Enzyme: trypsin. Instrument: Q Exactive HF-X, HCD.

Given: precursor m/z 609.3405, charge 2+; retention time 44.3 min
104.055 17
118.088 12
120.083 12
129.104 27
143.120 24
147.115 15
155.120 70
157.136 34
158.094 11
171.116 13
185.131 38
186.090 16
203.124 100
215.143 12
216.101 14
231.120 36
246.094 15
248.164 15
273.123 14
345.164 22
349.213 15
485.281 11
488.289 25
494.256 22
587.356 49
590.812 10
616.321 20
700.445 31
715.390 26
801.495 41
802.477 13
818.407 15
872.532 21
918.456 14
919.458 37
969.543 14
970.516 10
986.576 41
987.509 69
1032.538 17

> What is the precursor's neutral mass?
It is 1216.666 Da, since (m/z − 1.00728) × 2 gives that value.

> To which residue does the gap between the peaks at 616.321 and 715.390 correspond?
With a residue mass of 99.068, valine (V) matches the gap of 99.069.

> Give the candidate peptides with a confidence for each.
{"KVADAMVSQGIV": "99%"}

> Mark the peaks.
ion	m/z
b10	987.509
y9	919.458
b7	715.390
b10++	494.256
b6	616.321
imm. M	104.055
internal-SQG	273.123
y1	118.088
b5	485.281
Apparently also in the isolation window: VMNATLVNNLK (2+), giving y1 147.115, b2 231.120, b3 345.164, y4 488.289, y5 587.356, y6 700.445, y7 801.495, y8 872.532, y9 986.576